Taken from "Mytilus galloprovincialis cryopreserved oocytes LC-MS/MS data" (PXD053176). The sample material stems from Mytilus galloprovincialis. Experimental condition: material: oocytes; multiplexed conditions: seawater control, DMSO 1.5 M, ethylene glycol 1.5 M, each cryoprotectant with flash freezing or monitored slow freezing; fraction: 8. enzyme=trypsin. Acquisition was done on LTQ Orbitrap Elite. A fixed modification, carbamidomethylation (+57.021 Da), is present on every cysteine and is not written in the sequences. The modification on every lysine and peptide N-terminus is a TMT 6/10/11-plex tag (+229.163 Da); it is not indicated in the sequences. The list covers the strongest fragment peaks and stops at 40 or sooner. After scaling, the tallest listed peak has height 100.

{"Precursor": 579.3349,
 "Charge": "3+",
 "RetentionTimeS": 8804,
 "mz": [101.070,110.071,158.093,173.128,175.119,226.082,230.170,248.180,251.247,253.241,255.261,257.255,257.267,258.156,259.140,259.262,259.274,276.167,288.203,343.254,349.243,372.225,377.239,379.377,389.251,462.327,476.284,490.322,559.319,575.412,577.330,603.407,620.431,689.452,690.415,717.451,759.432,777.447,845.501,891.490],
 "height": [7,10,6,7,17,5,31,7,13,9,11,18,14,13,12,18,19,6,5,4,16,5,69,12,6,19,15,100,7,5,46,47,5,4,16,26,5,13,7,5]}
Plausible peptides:
* FILNQNSLTSLTR (0.99)
Mass error: -0.1 ppm
Bonds covered: 12 of 12
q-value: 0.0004
From protein: EF-hand domain-containing protein (MGAL_10B079680, A0A8B6CJY1)
Position in protein: 352-364
Protein's organism: Mytilus galloprovincialis
Observed mass: 1734.983 Da
Stretches of unproven order: none
Ion assignments:
101.070 → imm(Q)
158.093 → y1-NH3
175.119 → y1
230.170 → tag ion
258.156 → y2-H2O
259.140 → y2-NH3
276.167 → y2
349.243 → a1
372.225 → y3-NH3
377.239 → b1
389.251 → y3
462.327 → a2
476.284 → y4
490.322 → b2
559.319 → y5-H2O
575.412 → a3
577.330 → y5
603.407 → b3
689.452 → a4
690.415 → y6
717.451 → b4
759.432 → y7-H2O
777.447 → y7
845.501 → b5
891.490 → y8